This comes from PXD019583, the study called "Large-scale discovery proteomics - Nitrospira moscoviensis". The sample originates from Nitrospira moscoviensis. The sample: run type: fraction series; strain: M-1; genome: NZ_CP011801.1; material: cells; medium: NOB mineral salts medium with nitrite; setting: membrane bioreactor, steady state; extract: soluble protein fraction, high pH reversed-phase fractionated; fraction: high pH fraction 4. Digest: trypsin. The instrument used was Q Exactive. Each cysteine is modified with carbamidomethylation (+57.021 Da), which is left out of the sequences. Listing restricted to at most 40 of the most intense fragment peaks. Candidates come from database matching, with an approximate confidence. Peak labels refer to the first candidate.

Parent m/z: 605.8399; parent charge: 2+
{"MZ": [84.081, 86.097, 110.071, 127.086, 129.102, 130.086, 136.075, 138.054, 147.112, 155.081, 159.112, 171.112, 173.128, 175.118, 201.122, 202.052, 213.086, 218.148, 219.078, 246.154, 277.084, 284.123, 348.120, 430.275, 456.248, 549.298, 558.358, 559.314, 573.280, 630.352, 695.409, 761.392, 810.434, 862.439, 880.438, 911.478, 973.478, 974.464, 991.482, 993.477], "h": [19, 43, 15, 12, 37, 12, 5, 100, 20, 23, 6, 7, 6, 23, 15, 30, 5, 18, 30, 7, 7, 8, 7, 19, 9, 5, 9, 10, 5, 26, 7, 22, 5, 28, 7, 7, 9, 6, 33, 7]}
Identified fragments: [(147.112, "y1 +K"), (218.148, "y2 +A"), (558.358, "y6"), (695.409, "y7 +H"), (810.434, "y8 +D"), (456.248, "y9²⁺ +T"), (549.298, "y11²⁺ +SV"), (201.122, "b2 +LS"), (880.438, "b9"), (129.102, "y1-H2O"), (130.086, "y1-NH3"), (862.439, "b9-H2O"), (173.128, "a2"), (84.081, "imm. K-NH3"), (86.097, "imm. L/I"), (110.071, "imm. H")]
Peptide call: LSVTDHGIGIAK
Confidence: firm, 99%
Also possible: none
Molecular formula: C53H91N15O17
Monoisotopic mass: 1209.6717 Da
Precursor error: -5.4 ppm
Explained intensity: 38%
Backbone bonds with an ion: 9 of 11
Species: Nitrospira moscoviensis
Measured neutral mass: 1209.665 Da
Probable second peptide in the scan: AM[Oxidation]ETMAEALAR, charge 2, m/z 605.28; its peaks: y1 175.118, b2 219.078, y2 246.154, b3 348.120, y4 430.275, y5 559.314, y6 630.352, y7 761.392, y9 991.482